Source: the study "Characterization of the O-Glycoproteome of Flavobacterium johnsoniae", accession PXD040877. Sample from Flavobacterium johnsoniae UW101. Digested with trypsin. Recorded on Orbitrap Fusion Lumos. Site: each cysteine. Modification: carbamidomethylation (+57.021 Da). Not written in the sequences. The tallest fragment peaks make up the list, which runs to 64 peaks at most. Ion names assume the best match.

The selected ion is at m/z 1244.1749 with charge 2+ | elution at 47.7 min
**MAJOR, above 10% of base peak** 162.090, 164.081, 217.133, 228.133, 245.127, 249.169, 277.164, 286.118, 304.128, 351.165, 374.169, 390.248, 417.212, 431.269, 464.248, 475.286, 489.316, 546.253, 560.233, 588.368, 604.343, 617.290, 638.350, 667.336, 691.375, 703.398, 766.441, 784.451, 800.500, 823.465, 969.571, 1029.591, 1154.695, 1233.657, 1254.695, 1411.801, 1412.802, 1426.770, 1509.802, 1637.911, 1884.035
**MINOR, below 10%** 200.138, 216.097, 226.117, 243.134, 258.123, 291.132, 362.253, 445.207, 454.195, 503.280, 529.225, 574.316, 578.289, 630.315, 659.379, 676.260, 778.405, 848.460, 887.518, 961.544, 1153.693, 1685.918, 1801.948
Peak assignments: 277.16 b2 | 390.25 b3 | 604.34 b5 | 164.08 b1 | 249.17 a2 | 1233.66 b11 | 489.32 b4 | 1254.70 y12 | 475.29 y4 | 703.40 y6 | 1029.59 y10 | 588.37 y5 | 362.25 a3 | 848.46 b7 | 887.52 y8 | 961.54 b8
Candidates, best first:
1) (+26)-HIIVDPFITGNPQAAAIDINTLK - good, 90%
Monoisotopic mass: 2486.3533 Da
Share of listed intensity explained: 34%
Backbone bonds with an ion: 13 of 22
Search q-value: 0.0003
Taxon: Flavobacterium johnsoniae